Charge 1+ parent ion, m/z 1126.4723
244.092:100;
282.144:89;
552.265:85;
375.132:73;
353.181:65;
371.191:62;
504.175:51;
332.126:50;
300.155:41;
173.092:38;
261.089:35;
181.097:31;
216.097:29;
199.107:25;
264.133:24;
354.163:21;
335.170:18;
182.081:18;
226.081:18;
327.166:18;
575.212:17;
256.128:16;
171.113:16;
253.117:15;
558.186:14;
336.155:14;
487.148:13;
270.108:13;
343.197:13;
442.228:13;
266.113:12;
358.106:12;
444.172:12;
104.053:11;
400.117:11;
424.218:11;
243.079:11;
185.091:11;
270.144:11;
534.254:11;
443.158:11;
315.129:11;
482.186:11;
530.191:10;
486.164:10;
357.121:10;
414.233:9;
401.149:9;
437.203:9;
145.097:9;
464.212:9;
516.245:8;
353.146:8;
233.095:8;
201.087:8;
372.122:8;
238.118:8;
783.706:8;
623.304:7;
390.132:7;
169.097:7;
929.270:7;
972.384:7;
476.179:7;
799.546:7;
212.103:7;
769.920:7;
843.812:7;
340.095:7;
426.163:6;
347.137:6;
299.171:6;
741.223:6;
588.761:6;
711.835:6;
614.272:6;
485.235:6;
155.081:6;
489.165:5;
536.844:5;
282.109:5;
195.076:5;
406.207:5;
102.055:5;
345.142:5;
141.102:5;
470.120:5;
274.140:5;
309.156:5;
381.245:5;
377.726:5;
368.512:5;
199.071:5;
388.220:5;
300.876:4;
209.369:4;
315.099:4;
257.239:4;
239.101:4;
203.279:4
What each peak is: b2 at 244.092; PTT-H2O internal at 282.144; y5 at 552.265; b3 at 375.132; APTT internal at 371.191; b4 at 504.175; MEA internal at 332.126; PTT internal at 300.155; a2 at 216.097; y3 at 354.163; y1 at 182.081; b5 at 575.212; TTA-H2O internal at 256.128; y2 at 253.117; b5-NH3 at 558.186; y3-H2O at 336.155; imm(M) at 104.053; APT internal at 270.144; y5-H2O at 534.254; y4-H2O at 437.203; EME-H2O internal at 372.122; y6 at 623.304; EME internal at 390.132; a4 at 476.179; a3 at 347.137; imm(E) at 102.055; TTA internal at 274.140
Suggested sequence: NEMEAPTTAY (confidence 99%)
PTMs: none | Elemental formula: C47H71N11O19S | Precursor mass error: +0.2 ppm | Share of listed intensity explained: 50% | Bond coverage: 7 of 9 | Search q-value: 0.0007 | Protein: Hematopoietic lineage cell-specific protein (HCLS1, P14317) | Species: Homo sapiens | Order not fixed by the main ion series: N1-E2, P6-T7

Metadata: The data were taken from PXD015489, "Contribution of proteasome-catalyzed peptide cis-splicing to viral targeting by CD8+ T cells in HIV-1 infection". Source organism: Homo sapiens. Sample preparation did not include digestion with a protease. What were the spectra measured on? Orbitrap Fusion Lumos.